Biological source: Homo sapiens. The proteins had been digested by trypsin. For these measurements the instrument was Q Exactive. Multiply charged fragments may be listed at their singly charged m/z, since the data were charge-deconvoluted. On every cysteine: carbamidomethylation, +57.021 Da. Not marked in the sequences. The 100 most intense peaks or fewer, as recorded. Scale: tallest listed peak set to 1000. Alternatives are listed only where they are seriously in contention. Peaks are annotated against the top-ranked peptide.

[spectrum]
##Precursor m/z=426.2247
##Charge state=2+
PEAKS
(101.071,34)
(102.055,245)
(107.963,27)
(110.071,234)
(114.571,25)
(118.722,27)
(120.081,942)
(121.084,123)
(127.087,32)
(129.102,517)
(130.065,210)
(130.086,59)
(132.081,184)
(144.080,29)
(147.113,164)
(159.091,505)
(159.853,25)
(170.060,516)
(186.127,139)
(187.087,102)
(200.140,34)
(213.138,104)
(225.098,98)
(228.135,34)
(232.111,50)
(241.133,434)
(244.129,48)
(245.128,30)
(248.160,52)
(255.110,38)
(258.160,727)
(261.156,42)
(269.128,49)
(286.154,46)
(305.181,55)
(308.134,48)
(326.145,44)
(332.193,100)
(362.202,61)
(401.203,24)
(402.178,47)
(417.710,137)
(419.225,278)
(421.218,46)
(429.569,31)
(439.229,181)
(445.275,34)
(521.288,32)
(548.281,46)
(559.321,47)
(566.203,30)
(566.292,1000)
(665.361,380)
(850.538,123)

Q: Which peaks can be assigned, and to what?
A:
- 147.113: y1 +K
- 248.160: y2 +T
- 305.181: y3 +G
- 362.202: y4 +G
- 419.225: y5 +G
- 566.292: y6 +F
- 665.361: y7 +V
- 286.154: b2 +WV
- 129.102: y1-H2O
- 130.086: y1-NH3
- 548.281: y6-H2O
- 258.160: a2
- 417.710: parent-NH3++
- 120.081: immonium F
- 159.091: immonium W
- 121.084: immonium F iso1

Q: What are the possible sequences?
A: {"WVFGGGTK": 0.99}

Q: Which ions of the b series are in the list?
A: b2.

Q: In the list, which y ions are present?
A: y1, y2, y3, y4, y5, y6 and y7.

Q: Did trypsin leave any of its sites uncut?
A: It has none.